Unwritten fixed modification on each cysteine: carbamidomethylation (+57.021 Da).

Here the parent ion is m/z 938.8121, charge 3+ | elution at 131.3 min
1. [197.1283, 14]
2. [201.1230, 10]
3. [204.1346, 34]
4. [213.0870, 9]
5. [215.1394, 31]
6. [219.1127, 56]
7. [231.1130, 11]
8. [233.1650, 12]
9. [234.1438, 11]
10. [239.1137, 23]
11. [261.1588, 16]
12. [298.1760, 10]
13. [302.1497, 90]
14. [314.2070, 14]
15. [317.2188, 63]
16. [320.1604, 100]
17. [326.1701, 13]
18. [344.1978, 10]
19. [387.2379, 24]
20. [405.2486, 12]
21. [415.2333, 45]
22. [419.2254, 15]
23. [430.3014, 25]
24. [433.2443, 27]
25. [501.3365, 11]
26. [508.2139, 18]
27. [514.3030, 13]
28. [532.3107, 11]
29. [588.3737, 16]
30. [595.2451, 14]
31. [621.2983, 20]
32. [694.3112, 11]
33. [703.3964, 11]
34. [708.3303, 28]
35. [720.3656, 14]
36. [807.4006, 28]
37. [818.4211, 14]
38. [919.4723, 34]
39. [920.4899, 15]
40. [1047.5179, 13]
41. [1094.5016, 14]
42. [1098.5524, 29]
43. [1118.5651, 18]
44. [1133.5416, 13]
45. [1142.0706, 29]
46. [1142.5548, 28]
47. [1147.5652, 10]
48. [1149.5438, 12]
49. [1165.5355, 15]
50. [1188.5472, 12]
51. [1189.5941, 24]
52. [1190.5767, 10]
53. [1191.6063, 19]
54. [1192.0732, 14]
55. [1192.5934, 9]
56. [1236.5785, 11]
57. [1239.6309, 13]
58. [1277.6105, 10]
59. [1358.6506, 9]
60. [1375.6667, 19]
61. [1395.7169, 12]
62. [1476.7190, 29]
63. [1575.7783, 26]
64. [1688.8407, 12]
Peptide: AFTLVSPSEGHIVTGEAAQTDDSAILGK, high
Modified residues: none; Molecular formula: C122H196N32O44; Theoretical neutral mass: 2813.4083 Da; Matched intensity: 69%; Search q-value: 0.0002; Protein: Arrestin C-terminal-like domain-containing protein (arrd-25, Q17624); Location: 146-173; Protein's organism: Caenorhabditis elegans
Fragment ions:
m/z 197.1283: internal-TL-H2O
m/z 201.1230: internal-VT
m/z 204.1346: y2+
m/z 215.1394: internal-TL
m/z 219.1127: b2+
m/z 302.1497: b3-H2O+
m/z 314.2070: internal-TLV
m/z 317.2188: y3+
m/z 320.1604: b3+
m/z 405.2486: a4+
m/z 415.2333: b4-H2O+
m/z 430.3014: y4+
m/z 433.2443: b4+
m/z 501.3365: y5+
m/z 508.2139: internal-PSEGH
m/z 514.3030: b5-H2O+
m/z 532.3107: b5+
m/z 588.3737: y6+
m/z 621.2983: internal-PSEGHI
m/z 703.3964: y7+
m/z 818.4211: y8+
m/z 919.4723: y9+
m/z 1047.5179: y10+
m/z 1098.5524: y22++
m/z 1118.5651: y11+
m/z 1133.5416: y23-NH3++
m/z 1142.0706: y23++
m/z 1189.5941: y12+
m/z 1191.6063: y24++
m/z 1239.6309: b12+
m/z 1358.6506: y14-NH3+
m/z 1375.6667: y14+
m/z 1476.7190: y15+
m/z 1575.7783: y16+
m/z 1688.8407: y17+

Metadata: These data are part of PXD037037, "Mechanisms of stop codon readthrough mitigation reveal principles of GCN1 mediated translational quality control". Species in the dataset: Caenorhabditis elegans and Homo sapiens. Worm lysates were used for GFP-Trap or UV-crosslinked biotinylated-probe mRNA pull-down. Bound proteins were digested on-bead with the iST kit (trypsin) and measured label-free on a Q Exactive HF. Peptides were produced with trypsin as the protease. Acquired on Q Exactive HF with HCD.